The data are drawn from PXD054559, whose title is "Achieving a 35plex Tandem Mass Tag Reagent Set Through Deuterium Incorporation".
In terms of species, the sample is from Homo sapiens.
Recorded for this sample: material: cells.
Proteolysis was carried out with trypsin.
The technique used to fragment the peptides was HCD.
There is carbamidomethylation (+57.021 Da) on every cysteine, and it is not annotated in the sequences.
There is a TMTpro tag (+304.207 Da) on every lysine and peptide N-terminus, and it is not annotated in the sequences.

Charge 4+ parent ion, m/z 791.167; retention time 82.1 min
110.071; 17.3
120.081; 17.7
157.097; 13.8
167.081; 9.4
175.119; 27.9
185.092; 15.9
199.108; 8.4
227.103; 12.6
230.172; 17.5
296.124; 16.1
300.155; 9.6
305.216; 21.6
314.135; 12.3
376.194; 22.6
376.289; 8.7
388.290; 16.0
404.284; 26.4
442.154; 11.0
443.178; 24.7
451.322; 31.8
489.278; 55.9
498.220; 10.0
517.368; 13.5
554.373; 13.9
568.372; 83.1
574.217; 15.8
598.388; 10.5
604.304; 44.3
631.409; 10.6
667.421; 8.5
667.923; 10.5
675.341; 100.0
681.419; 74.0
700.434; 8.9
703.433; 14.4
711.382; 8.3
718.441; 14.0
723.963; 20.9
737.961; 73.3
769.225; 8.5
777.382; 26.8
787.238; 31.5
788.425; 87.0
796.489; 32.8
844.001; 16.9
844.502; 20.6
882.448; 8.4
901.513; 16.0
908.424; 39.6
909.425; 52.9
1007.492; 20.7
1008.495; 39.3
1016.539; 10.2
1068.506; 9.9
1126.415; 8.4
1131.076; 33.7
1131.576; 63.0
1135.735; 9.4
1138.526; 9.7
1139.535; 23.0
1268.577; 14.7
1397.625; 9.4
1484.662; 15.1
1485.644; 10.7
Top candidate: VLGEKPELPDGGDDDDIIADISNR (very high)
Elemental formula: C123[13C]14H223N31[15N]4O49
Source protein: Scinderin (SCIN, Q9Y6U3)
Residues: 223-246
Species: Homo sapiens
Precursor neutral mass: 3160.639 Da
Peak identities: 175.119: y1, 376.194: y3, 489.278: y4, 604.304: y5, 675.341: y6, 788.425: y7, 901.513: y8, 1016.539: y9, 1131.576: y10, 404.284: b1, 517.368: b2, 703.433: b4, 1135.735: b5, 568.372: b5++, 681.419: b7++, 737.961: b8++, 844.001: b10++, 1131.076: b16++, 376.289: a1, 199.108: int(PE-CO), 227.103: int(PE), 300.155: int(LGE), 442.154: int(PDGGD), 305.216: intact tag, 844.502: b10++ isotope